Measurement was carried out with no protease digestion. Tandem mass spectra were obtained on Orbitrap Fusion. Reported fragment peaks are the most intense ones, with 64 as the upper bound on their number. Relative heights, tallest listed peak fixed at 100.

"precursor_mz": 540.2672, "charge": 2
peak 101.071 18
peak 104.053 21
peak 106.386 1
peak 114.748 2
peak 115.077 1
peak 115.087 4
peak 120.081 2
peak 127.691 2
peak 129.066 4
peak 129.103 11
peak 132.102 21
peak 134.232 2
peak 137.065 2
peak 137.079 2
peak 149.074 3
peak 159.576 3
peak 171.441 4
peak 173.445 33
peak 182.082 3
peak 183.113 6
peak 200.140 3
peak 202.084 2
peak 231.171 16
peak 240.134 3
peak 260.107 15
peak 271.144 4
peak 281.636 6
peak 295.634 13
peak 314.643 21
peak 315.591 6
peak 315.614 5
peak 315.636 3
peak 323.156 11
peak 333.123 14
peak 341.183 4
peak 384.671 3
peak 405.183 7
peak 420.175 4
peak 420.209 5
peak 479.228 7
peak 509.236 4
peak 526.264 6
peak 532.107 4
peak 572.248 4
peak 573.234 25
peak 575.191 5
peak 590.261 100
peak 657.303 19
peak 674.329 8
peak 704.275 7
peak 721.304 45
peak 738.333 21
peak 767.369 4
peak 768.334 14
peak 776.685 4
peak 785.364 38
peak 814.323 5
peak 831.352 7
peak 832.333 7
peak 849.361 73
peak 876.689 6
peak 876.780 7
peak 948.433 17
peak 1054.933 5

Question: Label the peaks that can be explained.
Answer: 132.102 y1; 231.171 y2; 405.183 b3; 590.261 b5; 295.634 b5^2; 721.304 b6; 849.361 b7; 948.433 b8; 240.134 b2-18; 341.183 b3-64; 526.264 b5-64; 572.248 b5-18; 573.234 b5-17; 657.303 b6-64; 704.275 b6-17; 785.364 b7-64; 831.352 b7-18; 832.333 b7-17; 260.107 int(QM); 333.123 int(M(ox)GQ); 101.071 Q immonium; 104.053 M immonium

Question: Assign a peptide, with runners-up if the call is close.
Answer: KEM(ox)GQMQVL
P(correct): 0.99
Other possibilities: -

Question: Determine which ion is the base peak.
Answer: The peak at m/z 590.261 is the ion b5, which here means the first 5 residues (KEMGQ), charge 1+.

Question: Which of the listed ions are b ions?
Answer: b3, b5, b6, b7 and b8.

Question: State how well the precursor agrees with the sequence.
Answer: Since the calculated m/z is 540.2648, the error works out to +4.4 ppm.

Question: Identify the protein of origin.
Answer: DNA repair protein RAD50 (RAD50, Q92878), residues 1043 to 1051.